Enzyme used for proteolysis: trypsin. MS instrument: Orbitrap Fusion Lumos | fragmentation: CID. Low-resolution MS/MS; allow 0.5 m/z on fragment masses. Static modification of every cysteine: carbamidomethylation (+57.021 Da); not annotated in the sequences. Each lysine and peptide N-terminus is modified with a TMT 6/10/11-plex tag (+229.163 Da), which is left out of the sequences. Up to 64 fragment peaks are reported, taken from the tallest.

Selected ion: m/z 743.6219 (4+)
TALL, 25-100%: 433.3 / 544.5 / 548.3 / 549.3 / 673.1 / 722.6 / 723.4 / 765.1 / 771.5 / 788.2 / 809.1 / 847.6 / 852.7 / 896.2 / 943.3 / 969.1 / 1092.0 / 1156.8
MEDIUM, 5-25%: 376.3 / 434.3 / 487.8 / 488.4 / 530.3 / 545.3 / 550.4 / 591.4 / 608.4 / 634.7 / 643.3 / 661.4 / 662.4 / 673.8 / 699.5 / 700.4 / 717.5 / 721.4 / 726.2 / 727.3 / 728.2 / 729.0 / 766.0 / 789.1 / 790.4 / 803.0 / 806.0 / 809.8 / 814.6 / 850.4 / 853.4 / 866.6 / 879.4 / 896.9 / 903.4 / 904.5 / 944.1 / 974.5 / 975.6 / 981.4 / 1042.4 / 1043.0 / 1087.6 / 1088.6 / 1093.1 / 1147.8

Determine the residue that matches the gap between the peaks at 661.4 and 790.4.
That is a gap of 129.0, so it matches glutamate (E) (residue mass 129.0).

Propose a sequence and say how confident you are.
LCDVGEAIQEVMESYEVEIDGK
Certainty: confident

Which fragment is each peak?
y1 (376.3), y2 (433.3), y2+i (434.3), y3-H2O (530.3), y3 (548.3), y3+i (549.3), y8^2 (591.4), y4 (661.4), y10^2 or b4-H2O (699.5), b4 (717.5), b11^2 (722.6), y11^2 (765.1), b12^2 (788.2), y5 (790.4), y12^2 (814.6), b13^2 (852.7), b14^2 (896.2), b6 (903.4), b6+i (904.5), y14^2 (943.3), b7 (974.5), b7+i (975.6), b8 (1087.6), b8+i (1088.6)

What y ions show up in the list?
y1, y2, y3, y4, y5, y8, y11, y12 and y14.

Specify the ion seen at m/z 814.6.
Ion y12^2 is the peak at m/z 814.6: the last 12 residues (VMESYEVEIDGK), charge 2+.